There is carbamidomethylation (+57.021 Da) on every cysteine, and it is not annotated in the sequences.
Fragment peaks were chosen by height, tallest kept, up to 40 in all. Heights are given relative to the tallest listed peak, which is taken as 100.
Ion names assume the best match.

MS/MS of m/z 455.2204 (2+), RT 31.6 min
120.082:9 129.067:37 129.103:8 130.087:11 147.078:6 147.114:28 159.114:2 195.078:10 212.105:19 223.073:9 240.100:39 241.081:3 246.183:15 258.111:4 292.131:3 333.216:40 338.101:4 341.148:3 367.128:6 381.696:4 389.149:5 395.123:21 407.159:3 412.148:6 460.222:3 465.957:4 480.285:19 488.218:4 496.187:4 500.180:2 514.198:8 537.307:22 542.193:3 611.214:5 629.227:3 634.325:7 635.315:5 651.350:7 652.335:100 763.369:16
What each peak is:
147.11 y1
246.18 y2
333.22 y3
480.29 y4
537.31 y5
652.34 y6
258.11 b2
129.10 y1-H2O
130.09 y1-NH3
634.33 y6-H2O
635.32 y6-NH3
763.37 y7-NH3
381.70 y7-H2O++
240.10 b2-H2O
241.08 b2-NH3
412.15 b4-H2O
292.13 GFS internal
407.16 N[+0.9840]GFS internal
120.08 immonium F
Peptide call: EQN[+0.9840]GFSVK
Assignment confidence: 0.98
Calculated monoisotopic mass: 908.4240 Da
Intensity explained: 67%
Measured neutral mass: 908.426 Da
Residues whose order the peaks leave open: E1-Q2

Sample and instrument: The sample was obtained from Homo sapiens. Protein digestion was performed with trypsin. Acquired with HCD fragmentation.